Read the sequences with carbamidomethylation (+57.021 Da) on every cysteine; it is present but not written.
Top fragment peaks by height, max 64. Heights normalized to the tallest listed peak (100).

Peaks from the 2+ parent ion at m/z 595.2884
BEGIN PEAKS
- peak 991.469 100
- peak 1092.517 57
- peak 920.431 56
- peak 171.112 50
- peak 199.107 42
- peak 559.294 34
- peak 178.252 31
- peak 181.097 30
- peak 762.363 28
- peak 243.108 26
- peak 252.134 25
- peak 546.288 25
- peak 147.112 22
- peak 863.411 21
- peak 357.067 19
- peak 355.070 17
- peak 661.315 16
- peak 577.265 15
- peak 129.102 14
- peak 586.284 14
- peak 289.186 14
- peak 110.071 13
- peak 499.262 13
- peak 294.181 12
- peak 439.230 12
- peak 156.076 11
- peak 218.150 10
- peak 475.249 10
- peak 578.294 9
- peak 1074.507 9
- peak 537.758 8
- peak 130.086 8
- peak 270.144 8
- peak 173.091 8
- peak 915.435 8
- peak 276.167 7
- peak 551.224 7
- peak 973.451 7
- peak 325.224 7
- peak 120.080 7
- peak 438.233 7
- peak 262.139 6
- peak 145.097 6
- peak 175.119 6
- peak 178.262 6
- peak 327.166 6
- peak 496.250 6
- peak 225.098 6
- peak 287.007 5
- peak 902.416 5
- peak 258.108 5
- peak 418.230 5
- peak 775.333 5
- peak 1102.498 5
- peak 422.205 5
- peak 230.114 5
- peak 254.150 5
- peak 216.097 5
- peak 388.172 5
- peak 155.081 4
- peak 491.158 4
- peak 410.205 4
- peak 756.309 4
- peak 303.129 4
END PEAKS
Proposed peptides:
1) PTAGTTDAGEAAK (very high, 99%)
Mods: none
Chemical formula: C48H80N14O21
Theoretical neutral mass: 1188.5622 Da
Mass error: +0.0 ppm
Intensity explained: 65%
Cleavages seen: 12 of 12
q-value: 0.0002
Protein match: MAP7 domain-containing protein 2 (MAP7D2, Q96T17)
Residues: 390-402
Protein's organism: Homo sapiens
Order not shown by the fragments: none
Peak annotations: 129.102 = y1-H2O; 130.086 = y1-NH3; 145.097 = internal TA-CO; 147.112 = y1; 155.081 = internal TA-H2O; 171.112 = a2; 173.091 = internal TA; 181.097 = b2-H2O; 199.107 = b2; 218.150 = y2; 230.114 = internal TAG; 252.134 = b3-H2O; 258.108 = internal AGE; 270.144 = b3; 289.186 = y3; 327.166 = b4; 410.205 = b5-H2O; 418.230 = y4; 475.249 = y5; 537.758 = y12-H2O++; 546.288 = y6; 586.284 = prec-H2O++; 661.315 = y7; 762.363 = y8; 863.411 = y9; 902.416 = y10-H2O; 920.431 = y10; 973.451 = y11-H2O; 991.469 = y11; 1074.507 = y12-H2O; 1092.517 = y12

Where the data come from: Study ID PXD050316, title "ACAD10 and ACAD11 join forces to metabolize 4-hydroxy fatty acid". The sample was prepared from Homo sapiens. Conditions of this sample: material: cell lysate affinity pull-down; extract: anti-HA pull-down. Digested with trypsin. The instrument was Orbitrap Fusion Lumos, and the fragmentation method was HCD.